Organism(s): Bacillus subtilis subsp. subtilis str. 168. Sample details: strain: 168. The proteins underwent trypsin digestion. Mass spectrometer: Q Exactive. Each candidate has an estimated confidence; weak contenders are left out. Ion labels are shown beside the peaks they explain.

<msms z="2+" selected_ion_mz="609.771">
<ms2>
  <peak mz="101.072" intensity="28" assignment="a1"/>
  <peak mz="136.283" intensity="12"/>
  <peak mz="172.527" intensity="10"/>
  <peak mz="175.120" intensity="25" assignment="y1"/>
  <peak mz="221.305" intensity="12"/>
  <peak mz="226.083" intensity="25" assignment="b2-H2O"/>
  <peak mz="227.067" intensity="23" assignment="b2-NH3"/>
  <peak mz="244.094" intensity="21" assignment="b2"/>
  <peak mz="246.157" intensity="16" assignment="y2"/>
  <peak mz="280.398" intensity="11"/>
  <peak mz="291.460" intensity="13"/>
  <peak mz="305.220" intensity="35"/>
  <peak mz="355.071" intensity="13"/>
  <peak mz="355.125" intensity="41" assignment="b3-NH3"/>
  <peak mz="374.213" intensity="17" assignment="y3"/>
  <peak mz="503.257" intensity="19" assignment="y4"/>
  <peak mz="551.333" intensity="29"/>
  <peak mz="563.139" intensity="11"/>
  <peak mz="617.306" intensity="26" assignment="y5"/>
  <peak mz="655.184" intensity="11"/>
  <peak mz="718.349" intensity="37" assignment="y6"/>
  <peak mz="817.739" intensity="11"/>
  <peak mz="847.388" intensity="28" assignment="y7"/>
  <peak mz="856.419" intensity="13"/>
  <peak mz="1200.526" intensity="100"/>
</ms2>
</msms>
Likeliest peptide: QDQETNEQAR
Certainty: firm
Close rivals: none close
Modifications: none; Chemical formula: C46H75N17O22; Calculated monoisotopic mass: 1217.5273 Da; Explained intensity: 52%; Backbone bonds with an ion: 8 of 9; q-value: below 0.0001; Protein: NAD kinase 2 (nadK2, O34934); Location: 14-23; Taxon: Bacillus subtilis; Precursor neutral mass: 1217.527 Da; Order taken from the database: Q1-D2